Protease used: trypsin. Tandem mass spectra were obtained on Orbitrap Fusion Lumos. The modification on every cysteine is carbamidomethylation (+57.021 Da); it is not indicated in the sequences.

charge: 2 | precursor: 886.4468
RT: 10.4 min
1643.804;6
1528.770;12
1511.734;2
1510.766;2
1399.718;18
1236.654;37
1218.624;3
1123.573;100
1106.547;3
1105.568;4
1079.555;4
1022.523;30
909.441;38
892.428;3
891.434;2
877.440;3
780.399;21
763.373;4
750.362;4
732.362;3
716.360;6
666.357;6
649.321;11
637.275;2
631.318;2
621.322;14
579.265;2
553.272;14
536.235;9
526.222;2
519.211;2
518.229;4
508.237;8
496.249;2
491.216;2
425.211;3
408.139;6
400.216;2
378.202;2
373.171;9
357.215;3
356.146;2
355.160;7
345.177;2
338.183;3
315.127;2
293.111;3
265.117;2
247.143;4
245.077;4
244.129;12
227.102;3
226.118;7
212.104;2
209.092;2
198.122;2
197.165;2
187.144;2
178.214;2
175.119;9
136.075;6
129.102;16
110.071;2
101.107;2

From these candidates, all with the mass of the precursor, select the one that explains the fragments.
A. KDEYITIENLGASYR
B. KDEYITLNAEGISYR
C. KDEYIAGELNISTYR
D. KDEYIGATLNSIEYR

Answer: A
b and y ions matched to peaks: 20 for A, 15 for B, 11 for C and 14 for D.

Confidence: 99%
Explained peaks: 101.107 -> a1, 136.075 -> imm(Y), 175.119 -> y1, 226.118 -> b2-H2O, 227.102 -> b2-NH3, 244.129 -> b2, 245.077 -> int. DE, 265.117 -> int. EY-CO, 293.111 -> int. EY, 338.183 -> y2, 345.177 -> a3, 355.160 -> b3-H2O, 356.146 -> b3-NH3, 373.171 -> b3, 378.202 -> int. YIT, 408.139 -> int. DEY, 425.211 -> y3, 496.249 -> y4, 508.237 -> a4, 518.229 -> b4-H2O, 519.211 -> b4-NH3, 536.235 -> b4, 553.272 -> y5, 621.322 -> a5, 649.321 -> b5, 666.357 -> y6, 732.362 -> b6-H2O, 750.362 -> b6, 763.373 -> y7-NH3, 780.399 -> y7, 877.440 -> parent-H2O²⁺, 891.434 -> y8-H2O, 909.441 -> y8, 1022.523 -> y9, 1105.568 -> y10-H2O, 1106.547 -> b9, 1123.573 -> y10, 1236.654 -> y11, 1399.718 -> y12, 1510.766 -> y13-H2O, 1511.734 -> y13-NH3, 1528.770 -> y13, 1643.804 -> y14